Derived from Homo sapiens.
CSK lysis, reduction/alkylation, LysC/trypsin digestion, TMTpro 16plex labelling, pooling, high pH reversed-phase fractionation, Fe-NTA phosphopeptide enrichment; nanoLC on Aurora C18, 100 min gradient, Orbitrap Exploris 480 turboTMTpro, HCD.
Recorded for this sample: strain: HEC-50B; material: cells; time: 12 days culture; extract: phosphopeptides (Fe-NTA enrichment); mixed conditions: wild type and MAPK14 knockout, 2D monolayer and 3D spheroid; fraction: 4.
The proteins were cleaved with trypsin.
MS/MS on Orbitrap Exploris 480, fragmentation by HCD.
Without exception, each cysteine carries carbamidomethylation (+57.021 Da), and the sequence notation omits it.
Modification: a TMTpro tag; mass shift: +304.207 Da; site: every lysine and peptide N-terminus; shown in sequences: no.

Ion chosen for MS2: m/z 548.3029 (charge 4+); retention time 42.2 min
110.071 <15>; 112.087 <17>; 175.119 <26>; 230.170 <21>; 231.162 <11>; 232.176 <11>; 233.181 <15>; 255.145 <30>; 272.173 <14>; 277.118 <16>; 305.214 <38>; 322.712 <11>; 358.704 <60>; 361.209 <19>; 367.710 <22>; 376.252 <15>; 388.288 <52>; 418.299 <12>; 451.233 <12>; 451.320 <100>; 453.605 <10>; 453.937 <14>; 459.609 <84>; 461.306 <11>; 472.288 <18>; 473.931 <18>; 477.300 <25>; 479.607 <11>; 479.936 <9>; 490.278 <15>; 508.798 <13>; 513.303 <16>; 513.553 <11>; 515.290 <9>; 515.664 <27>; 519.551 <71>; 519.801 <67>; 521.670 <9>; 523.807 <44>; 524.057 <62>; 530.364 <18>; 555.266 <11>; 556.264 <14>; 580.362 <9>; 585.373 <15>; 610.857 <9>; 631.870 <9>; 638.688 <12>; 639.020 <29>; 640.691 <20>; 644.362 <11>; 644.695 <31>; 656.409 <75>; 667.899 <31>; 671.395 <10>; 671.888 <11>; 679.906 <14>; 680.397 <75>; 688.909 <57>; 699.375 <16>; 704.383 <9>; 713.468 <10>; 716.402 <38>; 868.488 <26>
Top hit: RAS(ph)DPVRRPDALSLPR
Confidence: secure
Close rivals: -
Chemical formula: C84[13C]7H158N29[15N]2O29P; Calculated monoisotopic mass: 2189.1755 Da; Organism: Homo sapiens
Peak labels:
R-NH3 immonium	112.087
y1+	175.119
b1++	231.162
y2-NH3+	255.145
y2+	272.173
intact tag	305.214
b4-H3PO4++	358.704
y12+++	459.609
y4+	472.288
precursor-H3PO4++++	523.807
precursor-H3PO4++++ 13C	524.057
y5+	585.373
y11-NH3++	631.870
y6+	656.409
y12-H2O++	679.906
y12-NH3++	680.397
y12++	688.909
b4-H3PO4+	716.402
y8+	868.488